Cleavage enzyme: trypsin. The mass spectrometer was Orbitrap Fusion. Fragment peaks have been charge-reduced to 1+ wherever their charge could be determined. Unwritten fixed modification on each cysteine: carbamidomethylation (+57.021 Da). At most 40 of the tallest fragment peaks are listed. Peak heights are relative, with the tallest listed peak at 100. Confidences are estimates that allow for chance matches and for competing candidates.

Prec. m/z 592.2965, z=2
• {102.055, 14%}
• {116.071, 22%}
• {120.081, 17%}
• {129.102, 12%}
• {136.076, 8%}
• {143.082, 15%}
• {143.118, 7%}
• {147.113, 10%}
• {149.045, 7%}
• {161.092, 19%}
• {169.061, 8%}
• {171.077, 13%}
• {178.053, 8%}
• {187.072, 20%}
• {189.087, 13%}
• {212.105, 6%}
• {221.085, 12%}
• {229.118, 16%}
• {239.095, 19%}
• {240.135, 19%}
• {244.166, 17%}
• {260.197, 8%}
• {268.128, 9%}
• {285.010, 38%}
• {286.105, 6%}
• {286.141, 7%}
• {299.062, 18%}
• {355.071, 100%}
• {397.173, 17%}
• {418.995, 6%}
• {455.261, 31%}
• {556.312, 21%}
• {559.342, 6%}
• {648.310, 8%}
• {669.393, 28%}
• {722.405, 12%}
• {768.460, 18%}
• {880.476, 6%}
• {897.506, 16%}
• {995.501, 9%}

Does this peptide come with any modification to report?
No, nothing to report.

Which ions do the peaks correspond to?
y1 at 147.113, y2 at 260.197, y5 at 559.342, y6 at 722.405, y8 at 880.476, y9 at 995.501, b2 at 189.087, y1-H2O at 129.102, b2-H2O at 171.077, b3-H2O at 286.105, a2 at 161.092, Imm-E at 102.055, Imm-Y at 136.076

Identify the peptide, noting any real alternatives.
STDSAYAVELK, near certain

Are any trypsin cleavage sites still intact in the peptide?
No.